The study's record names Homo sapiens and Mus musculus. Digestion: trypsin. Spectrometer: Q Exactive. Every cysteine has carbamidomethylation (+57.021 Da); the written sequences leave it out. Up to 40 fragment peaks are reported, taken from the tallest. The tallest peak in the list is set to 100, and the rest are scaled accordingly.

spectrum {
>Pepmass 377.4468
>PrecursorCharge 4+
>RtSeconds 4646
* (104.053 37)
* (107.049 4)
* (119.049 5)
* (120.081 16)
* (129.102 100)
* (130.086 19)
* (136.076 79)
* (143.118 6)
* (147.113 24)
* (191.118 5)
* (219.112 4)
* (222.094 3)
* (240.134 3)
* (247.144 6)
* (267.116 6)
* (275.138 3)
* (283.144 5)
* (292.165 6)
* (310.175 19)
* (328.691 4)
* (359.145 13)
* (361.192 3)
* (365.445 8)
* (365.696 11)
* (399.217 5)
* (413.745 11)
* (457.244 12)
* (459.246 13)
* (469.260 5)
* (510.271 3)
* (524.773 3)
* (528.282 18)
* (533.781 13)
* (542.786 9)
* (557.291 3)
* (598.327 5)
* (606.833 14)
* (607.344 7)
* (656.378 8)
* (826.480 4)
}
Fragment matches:
147.113: y1
310.175: y2
457.244: y3
528.282: y4
656.378: y5
328.691: y5^2
826.480: y7
413.745: y7^2
542.786: y9^2
606.833: y10^2
459.246: y11^3
129.102: y1-H2O
130.086: y1-NH3
292.165: y2-H2O
510.271: y4-H2O
469.260: y8-H2O^2
533.781: y9-H2O^2
267.116: a2
191.118: AF-CO internal
219.112: AF internal
104.053: immonium M
120.081: immonium F
136.076: immonium Y
Putative peptide: MYKEEGLKAFYK
Chance of being right: 0.99
Other contenders: none
Formula: C71H107N15O19S | Calculated monoisotopic mass: 1505.7588 Da | Precursor error: -0.5 ppm | Matched intensity: 82% | Source protein: Solute carrier family 25 member 3 (SLC25A3, Q00325) | Residues: 207-218 | Neutral mass: 1505.758 Da